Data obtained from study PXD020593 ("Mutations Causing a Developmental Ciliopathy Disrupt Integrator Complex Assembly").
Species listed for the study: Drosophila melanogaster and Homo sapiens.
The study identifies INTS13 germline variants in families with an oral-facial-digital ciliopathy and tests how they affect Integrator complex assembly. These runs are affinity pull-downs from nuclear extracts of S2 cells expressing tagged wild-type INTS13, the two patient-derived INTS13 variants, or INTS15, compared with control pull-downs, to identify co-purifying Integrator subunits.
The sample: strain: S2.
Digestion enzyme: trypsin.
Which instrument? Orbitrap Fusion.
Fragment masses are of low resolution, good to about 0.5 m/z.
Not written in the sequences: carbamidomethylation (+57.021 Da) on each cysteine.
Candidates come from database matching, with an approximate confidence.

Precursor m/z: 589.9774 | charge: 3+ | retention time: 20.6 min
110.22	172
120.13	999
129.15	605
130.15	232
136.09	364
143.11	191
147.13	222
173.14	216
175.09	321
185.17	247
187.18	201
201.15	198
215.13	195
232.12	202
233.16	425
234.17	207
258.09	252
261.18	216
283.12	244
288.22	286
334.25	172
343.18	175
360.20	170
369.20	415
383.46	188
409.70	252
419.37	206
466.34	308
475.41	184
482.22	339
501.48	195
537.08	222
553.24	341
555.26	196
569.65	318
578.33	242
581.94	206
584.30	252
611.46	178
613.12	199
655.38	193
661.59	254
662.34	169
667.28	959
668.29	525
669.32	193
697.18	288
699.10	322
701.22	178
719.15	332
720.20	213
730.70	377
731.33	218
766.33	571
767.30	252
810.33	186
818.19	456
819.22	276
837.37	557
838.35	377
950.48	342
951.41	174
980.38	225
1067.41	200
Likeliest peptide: CPSTTTAVLAVNALHGR (confidence 99%)
Theoretical neutral mass: 1766.9098 Da; Explained intensity: 44%; Protein match: Caper, isoform A (Caper, Q9VM49); Location: 538-554; Measured neutral mass: 1766.910 Da
Peak annotations: 667.28 is y6, 766.33 is y7, 837.37 is y8, 668.29 is y6 M+1, 818.19 is b8, 369.20 is y3, 838.35 is y8 M+1, 950.48 is y9, 553.24 is y5, 482.22 is y4, 719.15 is b7, 175.09 is y1, 466.34 is b9²⁺, 819.22 is b8 M+1, 258.09 is b2, 409.70 is b8²⁺, 767.30 is y7 M+1, 185.17 is y3²⁺, 419.37 is y8²⁺, 232.12 is y2, 611.46 is y12²⁺, 701.22 is b7-H2O, 951.41 is y9 M+1, 334.25 is y6²⁺